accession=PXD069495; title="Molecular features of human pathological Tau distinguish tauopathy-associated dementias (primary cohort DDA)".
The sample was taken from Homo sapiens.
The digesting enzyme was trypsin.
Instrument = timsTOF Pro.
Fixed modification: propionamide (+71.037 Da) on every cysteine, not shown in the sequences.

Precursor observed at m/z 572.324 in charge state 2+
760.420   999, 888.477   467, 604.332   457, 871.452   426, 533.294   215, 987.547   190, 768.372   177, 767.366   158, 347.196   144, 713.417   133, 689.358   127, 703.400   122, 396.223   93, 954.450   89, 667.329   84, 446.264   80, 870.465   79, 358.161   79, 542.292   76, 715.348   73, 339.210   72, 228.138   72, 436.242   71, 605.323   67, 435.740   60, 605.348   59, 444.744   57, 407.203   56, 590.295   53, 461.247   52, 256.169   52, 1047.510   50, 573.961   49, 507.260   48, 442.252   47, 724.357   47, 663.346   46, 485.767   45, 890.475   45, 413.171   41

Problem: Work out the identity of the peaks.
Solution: b3 256.169, y3 347.196, y9-H2O²⁺ 435.740, y9²⁺ 444.744, y4 446.264, y10-NH3²⁺ 485.767, y5 533.294, y6 604.332, y7 703.400, y8 760.420, y9-H2O 870.465, y9-NH3 871.452, y9 888.477, y10 987.547

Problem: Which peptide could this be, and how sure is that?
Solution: GVVQGVASVAEK
P(correct): 99%

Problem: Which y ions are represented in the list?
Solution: y3, y4, y5, y6, y7, y8, y9 and y10.

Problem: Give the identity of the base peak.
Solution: The signal at m/z 760.420 is annotated y8: the last 8 residues (GVASVAEK), charge 1+.